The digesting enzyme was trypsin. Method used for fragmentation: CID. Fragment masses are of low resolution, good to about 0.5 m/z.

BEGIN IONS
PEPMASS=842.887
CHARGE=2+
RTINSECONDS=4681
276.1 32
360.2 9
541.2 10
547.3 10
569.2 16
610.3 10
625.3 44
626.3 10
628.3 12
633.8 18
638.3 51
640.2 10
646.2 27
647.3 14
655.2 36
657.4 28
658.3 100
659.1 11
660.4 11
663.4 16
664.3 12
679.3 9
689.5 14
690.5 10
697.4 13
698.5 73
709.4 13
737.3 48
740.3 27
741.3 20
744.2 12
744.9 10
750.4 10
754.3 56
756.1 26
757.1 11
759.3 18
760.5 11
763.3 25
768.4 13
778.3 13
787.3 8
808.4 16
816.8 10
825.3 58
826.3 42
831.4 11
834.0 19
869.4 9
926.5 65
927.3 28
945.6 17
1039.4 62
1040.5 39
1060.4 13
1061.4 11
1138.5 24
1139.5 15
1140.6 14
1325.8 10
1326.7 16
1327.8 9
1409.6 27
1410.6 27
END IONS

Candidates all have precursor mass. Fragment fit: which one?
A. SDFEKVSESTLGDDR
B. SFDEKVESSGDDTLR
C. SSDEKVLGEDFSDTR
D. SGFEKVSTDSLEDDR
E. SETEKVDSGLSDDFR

Candidate C.

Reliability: very high, 99%
Marked peaks: 276.1 = y2 | 625.3 = y5 | 740.3 = y6 | 869.4 = y7 | 926.5 = y8 | 1039.4 = y9 | 1138.5 = y10 | 633.8 = y11^2 | 698.5 = y12^2 | 547.3 = b5 | 646.2 = b6 | 759.3 = b7 | 945.6 = b9 | 1060.4 = b10 | 1409.6 = b13 | 628.3 = b6-H2O | 756.1 = y13^2 or b14^2 | 834.0 = parent-H2O^2 | 626.3 = y5 13C | 647.3 = b6 13C | 760.5 = b7 13C | 927.3 = y8 13C | 1040.5 = y9 13C | 1061.4 = b10 13C | 1139.5 = y10 13C | 1410.6 = b13 13C